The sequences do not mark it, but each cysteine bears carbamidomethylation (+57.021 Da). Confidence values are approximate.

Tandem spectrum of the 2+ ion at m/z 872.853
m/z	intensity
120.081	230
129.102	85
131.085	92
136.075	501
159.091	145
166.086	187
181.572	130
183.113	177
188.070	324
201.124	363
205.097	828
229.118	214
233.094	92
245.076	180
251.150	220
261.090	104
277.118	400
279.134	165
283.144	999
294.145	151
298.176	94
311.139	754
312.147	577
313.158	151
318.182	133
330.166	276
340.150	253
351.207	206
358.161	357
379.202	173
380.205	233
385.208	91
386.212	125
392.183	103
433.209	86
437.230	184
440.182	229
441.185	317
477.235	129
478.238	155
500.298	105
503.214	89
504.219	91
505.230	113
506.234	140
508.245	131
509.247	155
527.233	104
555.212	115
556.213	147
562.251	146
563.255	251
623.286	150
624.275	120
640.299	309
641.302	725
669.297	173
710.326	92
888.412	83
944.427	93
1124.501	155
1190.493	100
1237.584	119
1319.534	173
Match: LHWYTGEGMDEMEF (prob. 90%)
Calculated mass: 1743.6909 Da; Explained intensity: 17%; Order not shown by the fragments: L1-H2, Y4-G8, M9-D10, M12-E13
Peak assignments: y1 = 166.09, y4 = 555.21, b2 = 251.15, b3 = 437.23, b8 = 944.43, b10 = 1190.49, b11 = 1319.53, y2-H2O = 277.12, Imm-F = 120.08, Imm-Y = 136.08, Imm-W = 159.09

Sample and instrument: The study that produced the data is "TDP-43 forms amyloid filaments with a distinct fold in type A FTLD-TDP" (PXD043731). Sample organism: Homo sapiens. Proteins were subjected to digestion with chymotrypsin. Precursors were fragmented using HCD; instrument: Orbitrap Eclipse.